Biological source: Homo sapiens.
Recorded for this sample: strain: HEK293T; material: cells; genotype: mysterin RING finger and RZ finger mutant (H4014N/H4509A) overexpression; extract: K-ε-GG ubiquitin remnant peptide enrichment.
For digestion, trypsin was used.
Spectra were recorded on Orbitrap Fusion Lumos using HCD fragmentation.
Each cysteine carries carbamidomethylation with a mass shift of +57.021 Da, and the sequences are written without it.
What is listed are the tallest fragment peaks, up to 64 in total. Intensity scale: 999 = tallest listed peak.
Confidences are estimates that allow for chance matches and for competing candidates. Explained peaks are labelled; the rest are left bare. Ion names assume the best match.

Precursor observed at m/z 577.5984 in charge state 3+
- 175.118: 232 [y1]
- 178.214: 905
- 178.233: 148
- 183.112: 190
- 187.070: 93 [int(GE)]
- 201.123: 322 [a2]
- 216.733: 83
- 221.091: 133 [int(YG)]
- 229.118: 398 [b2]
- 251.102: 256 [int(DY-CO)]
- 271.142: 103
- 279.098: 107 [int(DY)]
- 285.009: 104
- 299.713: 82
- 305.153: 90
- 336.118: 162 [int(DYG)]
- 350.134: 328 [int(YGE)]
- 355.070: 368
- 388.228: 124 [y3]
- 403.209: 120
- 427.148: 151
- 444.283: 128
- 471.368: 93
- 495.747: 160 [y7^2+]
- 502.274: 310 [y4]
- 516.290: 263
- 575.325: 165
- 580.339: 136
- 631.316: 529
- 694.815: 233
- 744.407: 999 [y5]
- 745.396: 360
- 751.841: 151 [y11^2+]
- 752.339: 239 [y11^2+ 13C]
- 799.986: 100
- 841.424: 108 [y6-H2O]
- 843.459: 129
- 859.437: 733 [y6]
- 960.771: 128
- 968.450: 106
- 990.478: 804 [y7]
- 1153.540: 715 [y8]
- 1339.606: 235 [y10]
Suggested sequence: IDYGEYMDK(+114.04)NNVR
Certainty: very high, 99%
PTMs: a diglycine remnant of ubiquitin on K9; Chemical formula: C73H111N21O26S; Error: +0.2 ppm; Cleavages seen: 9 of 12; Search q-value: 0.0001; Protein: Single-stranded DNA-binding protein, mitochondrial (SSBP1, Q04837); Residues whose order the peaks leave open: I1-D2, G4-E5, N11-V12